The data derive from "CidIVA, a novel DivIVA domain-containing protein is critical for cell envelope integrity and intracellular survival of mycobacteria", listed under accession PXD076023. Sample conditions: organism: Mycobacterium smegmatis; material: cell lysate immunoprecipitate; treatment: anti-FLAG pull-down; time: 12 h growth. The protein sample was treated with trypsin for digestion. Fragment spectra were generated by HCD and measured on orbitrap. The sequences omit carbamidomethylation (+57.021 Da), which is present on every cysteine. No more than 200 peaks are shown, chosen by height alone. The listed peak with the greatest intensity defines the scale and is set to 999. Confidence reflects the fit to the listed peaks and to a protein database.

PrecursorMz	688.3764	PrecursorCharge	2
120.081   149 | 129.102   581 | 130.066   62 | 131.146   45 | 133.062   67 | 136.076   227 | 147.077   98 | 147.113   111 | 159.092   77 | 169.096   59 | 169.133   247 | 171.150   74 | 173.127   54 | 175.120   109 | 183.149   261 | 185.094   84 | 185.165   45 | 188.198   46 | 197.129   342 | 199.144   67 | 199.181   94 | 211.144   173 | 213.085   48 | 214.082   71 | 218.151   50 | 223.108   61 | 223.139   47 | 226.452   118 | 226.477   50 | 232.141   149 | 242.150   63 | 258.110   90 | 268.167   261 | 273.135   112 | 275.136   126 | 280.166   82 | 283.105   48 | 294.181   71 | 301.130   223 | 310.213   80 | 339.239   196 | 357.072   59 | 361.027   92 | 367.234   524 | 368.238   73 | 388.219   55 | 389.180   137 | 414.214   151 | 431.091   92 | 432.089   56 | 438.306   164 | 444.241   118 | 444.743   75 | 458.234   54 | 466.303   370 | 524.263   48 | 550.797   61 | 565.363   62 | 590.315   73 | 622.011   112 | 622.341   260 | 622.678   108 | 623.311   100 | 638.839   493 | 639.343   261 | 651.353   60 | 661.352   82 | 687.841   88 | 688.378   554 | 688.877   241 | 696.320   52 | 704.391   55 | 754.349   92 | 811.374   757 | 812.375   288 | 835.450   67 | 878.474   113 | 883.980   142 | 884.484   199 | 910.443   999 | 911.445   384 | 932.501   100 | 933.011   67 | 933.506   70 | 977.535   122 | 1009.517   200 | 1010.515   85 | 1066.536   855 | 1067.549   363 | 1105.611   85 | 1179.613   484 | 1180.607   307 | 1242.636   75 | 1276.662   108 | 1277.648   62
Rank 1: VPLGVVGMVYEGR
Estimated probability: 99%
Modifications: none; Chemical formula: C62H102N16O17S; Calculated monoisotopic mass: 1374.7330 Da; Error: +3.8 ppm; Explained intensity: 63%; Backbone bonds with an ion: 10 of 12; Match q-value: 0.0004; Observed mass: 1374.738 Da
Fragment assignments: 175.12: y1; 232.14: y2; 623.31: y5; 754.35: y6; 811.37: y7; 910.44: y8; 1009.52: y9; 1066.54: y10; 1179.61: y11; 590.32: y11^2; 1276.66: y12; 638.84: y12^2; 197.13: b2; 310.21: b3; 367.23: b4; 466.30: b5; 169.13: a2; 339.24: a4; 438.31: a5; 688.38: precursor^2; 171.15: int. VV-CO; 183.15: int. PL-CO; 199.14: int. VV; 211.14: int. PL; 268.17: int. PLG; 136.08: Y immonium; 368.24: b4 isotope; 639.34: y12^2 isotope; 688.88: precursor^2 isotope; 812.38: y7 isotope; 911.45: y8 isotope; 1010.52: y9 isotope; 1067.55: y10 isotope; 1180.61: y11 isotope